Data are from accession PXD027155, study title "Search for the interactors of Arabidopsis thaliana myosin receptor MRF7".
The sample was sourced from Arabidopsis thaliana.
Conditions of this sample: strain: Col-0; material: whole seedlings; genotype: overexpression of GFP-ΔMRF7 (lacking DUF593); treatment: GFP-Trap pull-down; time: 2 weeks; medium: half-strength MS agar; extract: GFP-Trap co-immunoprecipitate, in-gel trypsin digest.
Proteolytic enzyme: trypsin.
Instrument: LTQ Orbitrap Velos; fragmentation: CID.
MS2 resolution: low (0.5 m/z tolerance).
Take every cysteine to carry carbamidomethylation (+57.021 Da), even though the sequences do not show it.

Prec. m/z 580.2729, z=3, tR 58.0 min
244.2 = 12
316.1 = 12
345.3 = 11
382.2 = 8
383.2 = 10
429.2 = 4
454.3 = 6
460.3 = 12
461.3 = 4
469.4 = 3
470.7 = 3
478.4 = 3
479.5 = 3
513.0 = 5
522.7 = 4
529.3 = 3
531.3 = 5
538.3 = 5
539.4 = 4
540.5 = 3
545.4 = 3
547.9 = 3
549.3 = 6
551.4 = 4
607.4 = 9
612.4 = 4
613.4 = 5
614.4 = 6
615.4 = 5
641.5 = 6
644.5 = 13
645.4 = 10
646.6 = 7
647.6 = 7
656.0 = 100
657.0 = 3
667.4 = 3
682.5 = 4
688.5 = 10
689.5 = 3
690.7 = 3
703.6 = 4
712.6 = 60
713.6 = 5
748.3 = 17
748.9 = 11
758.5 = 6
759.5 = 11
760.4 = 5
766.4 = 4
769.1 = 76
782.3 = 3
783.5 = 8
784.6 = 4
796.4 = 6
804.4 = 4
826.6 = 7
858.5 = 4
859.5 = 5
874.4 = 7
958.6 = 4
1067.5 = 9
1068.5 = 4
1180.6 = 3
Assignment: SDILPHCE[Methyl]EDAVDPK
Est. probability: 0.45
Close rivals: SDILPHCEE[Methyl]DAVDPK, 0.45
Positional isomers that this scan does not fully resolve.
Peak annotations, assuming the first: 656.0 y11^2 | 769.1 y13^2 | 712.6 y12^2 | 748.3 b13^2 | 644.5 y6 | 244.2 y2 | 316.1 b3 | 607.4 y10^2 | 826.6 y14^2 | 641.5 b11^2 | 429.2 b4 | 529.3 y5